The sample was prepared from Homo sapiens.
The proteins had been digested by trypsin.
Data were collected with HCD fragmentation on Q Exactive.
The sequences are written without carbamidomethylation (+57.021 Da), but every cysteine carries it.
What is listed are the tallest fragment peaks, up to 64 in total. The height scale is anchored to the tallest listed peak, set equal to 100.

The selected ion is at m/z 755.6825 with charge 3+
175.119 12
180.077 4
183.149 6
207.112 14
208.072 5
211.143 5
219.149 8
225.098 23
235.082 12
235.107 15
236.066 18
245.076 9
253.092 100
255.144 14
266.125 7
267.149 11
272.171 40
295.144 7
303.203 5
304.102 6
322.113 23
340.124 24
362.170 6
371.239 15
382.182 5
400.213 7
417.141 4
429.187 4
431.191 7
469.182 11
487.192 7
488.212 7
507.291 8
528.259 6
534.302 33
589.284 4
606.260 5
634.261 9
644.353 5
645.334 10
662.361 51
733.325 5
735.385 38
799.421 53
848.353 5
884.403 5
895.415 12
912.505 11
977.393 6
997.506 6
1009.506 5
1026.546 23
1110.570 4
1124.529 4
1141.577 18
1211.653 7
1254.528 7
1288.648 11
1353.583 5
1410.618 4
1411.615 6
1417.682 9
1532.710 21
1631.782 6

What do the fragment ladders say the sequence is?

A neutral mass of 2264.026 Da follows from the precursor at m/z 755.6825 with charge 3+.

The y ions, taken from the C-terminus, build up from water plus a proton (19.018):
y1 175.119: +156.101 = R
y2 272.171: +97.052 = P
y3 371.239: +99.068 = V
y4 534.302: +163.063 = Y
y5 662.361: +128.059 = Q
y6 799.421: +137.060 = H
y7 912.505: +113.084 = L/I
y8 1026.546: +114.041 = N
y9 1141.577: +115.031 = D
y10 1288.648: +147.071 = F
y11 1417.682: +129.034 = E
y12 1532.710: +115.028 = D
y13 1631.782: +99.072 = V
Between the last y ion and the whole peptide (MH+): 633.25 = an unassigned stretch

b ladder from the N-terminus, baseline proton = 1.007:
b2 253.092: +252.085 = a gap (could be D + H, in either order)
b3 340.124: +87.032 = S
b4 487.192: +147.068 = F
b5 634.261: +147.069 = F
b6 733.325: +99.064 = V
b7 848.353: +115.028 = D
b8 977.393: +129.040 = E

These singly charged ions give only part of the sequence: <gap 252.085>SFFVDEFDNLHQYVPR. Each L may be isoleucine.

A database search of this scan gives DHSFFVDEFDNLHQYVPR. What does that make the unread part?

The gap of 252.085 is DH, calculated 252.086.
Calculated mass 2264.029 Da; observed 2264.026 Da.

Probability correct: 99%
Assignments: b2+ (253.092), y6+ (799.421), y5+ (662.361), y2+ (272.171), y4+ (534.302), b3+ (340.124), y8+ (1026.546), a2+ (225.098), b3-H2O+ (322.113), y12+ (1532.710), y9+ (1141.577), internal SF (235.107), y3+ (371.239), internal SF-CO (207.112), y2-NH3+ (255.144), y1+ (175.119), b2-H2O+ (235.082), y10+ (1288.648), b4-H2O+ (469.182), internal FF-CO (267.149), y7+ (912.505), y5-NH3+ (645.334), b5+ (634.261), y11+ (1417.682), internal DE (245.076), y6++ (400.213), b4+ (487.192), internal HQ (266.125), internal FF (295.144), internal HQYV (528.259), y13+ (1631.782), b8+ (977.393), internal FVD (362.170), b7+ (848.353), b6+ (733.325), internal HQY (429.187)